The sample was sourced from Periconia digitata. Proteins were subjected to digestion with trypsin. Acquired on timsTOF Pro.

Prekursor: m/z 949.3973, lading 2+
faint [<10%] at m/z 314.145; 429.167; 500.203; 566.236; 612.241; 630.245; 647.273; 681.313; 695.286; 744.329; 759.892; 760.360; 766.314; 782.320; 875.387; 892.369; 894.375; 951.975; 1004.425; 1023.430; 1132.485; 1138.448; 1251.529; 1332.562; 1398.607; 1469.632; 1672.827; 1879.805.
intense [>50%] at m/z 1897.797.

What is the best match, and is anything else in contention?
NQADAFLDEQAEEMMR
P(correct): 99%

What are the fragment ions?
314.145 b3, 429.167 b4, 500.203 b5, 566.236 y4, 630.245 b6-NH3, 647.273 b6, 695.286 y5, 760.360 b7, 766.314 y6, 875.387 b8, 892.369 y15 2+, 894.375 y7, 1004.425 b9, 1023.430 y8, 1132.485 b10, 1138.448 y9, 1251.529 y10, 1332.562 b12, 1398.607 y11, 1469.632 y12, 1897.797 precursor

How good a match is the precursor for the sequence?
From the calculated m/z, 949.4064, an error of -9.6 ppm follows.

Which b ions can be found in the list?
b3, b4, b5, b6, b7, b8, b9, b10 and b12.